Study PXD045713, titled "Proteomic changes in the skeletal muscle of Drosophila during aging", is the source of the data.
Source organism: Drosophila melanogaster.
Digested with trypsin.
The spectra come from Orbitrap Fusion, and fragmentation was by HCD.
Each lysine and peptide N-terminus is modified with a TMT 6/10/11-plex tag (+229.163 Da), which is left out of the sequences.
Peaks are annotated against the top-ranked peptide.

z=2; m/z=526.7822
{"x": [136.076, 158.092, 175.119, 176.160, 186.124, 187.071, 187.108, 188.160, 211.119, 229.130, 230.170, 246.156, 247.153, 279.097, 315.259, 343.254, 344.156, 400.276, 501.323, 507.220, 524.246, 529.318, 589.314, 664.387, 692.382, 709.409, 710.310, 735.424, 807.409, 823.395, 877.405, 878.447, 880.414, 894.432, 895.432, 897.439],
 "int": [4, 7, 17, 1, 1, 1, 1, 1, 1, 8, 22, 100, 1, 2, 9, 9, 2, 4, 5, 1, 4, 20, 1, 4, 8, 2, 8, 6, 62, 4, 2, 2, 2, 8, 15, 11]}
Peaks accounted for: imm(Y) = 136.076; y1-NH3 = 158.092; y1 = 175.119; int. GE = 187.071; y2-NH3 = 229.130; intact tag = 230.170; y2 = 246.156; int. YD = 279.097; a1 = 315.259; b1 = 343.254; y3-NH3 = 344.156; b2 = 400.276; a3 = 501.323; y4-NH3 = 507.220; y4 = 524.246; b3 = 529.318; a4 = 664.387; b4 = 692.382; y6 = 710.310; b5 = 807.409; b6 = 878.447
Sequence: IGEYDAR (almost certain)
Modified residues: only the fixed ones
Monoisotopic mass: 1051.5501 Da
Error: -0.3 ppm
Cleavages seen: 6 of 6
Residues the ladder does not order: none